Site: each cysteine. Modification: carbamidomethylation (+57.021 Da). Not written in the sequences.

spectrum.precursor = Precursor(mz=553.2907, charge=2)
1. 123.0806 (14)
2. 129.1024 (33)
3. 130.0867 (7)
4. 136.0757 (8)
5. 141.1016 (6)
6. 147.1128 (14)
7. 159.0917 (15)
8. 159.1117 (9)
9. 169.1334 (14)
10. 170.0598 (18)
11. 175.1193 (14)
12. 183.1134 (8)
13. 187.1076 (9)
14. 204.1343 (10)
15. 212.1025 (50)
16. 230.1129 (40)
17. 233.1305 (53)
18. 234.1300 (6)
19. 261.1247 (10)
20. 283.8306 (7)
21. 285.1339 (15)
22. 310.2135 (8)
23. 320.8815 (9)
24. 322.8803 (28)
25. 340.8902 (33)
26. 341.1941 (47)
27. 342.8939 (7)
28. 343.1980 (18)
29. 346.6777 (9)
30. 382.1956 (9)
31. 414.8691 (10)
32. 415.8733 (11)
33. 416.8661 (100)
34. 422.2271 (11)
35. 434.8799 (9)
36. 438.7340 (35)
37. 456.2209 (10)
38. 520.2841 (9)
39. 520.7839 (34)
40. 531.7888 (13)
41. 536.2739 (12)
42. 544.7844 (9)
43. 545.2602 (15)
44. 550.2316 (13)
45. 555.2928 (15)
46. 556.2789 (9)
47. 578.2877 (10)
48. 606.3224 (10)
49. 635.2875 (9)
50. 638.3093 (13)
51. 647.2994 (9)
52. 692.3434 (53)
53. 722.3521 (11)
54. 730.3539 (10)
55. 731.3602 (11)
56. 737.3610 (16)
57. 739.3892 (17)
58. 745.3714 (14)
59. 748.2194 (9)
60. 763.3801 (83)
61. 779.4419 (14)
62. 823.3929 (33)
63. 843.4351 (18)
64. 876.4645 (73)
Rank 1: [Carbamyl]-SVIAHVDHGK
ID confidence: 0.99
PTMs: carbamylation on the N-terminus | Error: -0.7 ppm | Share of listed intensity explained: 43% | Backbone bonds with an ion: 8 of 9 | Source protein: Elongation factor 2 (EEF2, P13639) | Position in protein: 23-32 | Measured neutral mass: 1104.567 Da | Residues the ladder does not order: S1-V2
Peak identities:
129.1024	y1-18
130.0867	y1-17
147.1128	y1
187.1076	y2-17
204.1343	y2
212.1025	b2-18
230.1129	b2
341.1941	y3
343.1980	b3
346.6777	y6^2+
382.1956	y7^2+
438.7340	y8^2+
456.2209	y4
544.7844	prec-17^2+
555.2928	y5
692.3434	y6
745.3714	y7-18
763.3801	y7
876.4645	y8

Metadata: The sample originates from Homo sapiens. Fragmentation used: HCD.